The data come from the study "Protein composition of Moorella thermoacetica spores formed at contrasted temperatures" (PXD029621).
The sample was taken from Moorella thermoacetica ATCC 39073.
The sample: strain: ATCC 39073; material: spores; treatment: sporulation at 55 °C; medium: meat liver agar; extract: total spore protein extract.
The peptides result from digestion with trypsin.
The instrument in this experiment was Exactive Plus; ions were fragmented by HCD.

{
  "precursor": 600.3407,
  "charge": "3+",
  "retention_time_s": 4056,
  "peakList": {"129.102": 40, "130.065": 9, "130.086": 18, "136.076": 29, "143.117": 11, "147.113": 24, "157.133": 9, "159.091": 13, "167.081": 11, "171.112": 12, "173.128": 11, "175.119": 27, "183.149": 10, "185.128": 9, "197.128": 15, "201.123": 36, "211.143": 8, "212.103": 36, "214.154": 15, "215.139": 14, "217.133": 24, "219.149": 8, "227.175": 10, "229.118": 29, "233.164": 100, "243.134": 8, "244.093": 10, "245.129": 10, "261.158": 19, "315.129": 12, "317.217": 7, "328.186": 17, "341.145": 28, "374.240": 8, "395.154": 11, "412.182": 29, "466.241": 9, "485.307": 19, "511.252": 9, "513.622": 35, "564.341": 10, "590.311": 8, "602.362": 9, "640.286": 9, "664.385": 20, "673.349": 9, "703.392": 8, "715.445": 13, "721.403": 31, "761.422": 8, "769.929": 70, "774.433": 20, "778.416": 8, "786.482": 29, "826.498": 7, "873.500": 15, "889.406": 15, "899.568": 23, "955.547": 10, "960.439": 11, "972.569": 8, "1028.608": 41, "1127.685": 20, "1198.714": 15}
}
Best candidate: FIPNEAVEIAIREGLK
ID confidence: secure, 99%
Elemental formula: C82H135N21O24 | Monoisotopic mass: 1797.9989 Da | Protein: Stage IV sporulation protein A (Moth_1319, Q2RIV7) | Species: Moorella thermoacetica | Observed mass: 1798.000 Da | Order not fixed by the main ion series: F1-I2, R12-E13, G14-L15
Ion assignments: y1-H2O at 129.10, y1-NH3 at 130.09, y1 at 147.11, a2 at 233.16, b2 at 261.16, int NEA at 315.13, y3 at 317.22, int PNE at 341.15, int PNEA at 412.18, int PNEAV at 511.25, y14+++ at 513.62, y10++ at 564.34, y5 at 602.36, y12++ at 664.39, y6 at 715.45, y13++ at 721.40, y14-NH3++ at 761.42, y14++ at 769.93, y7 at 786.48, y8 at 899.57, y9 at 1028.61, y10 at 1127.69, y11 at 1198.71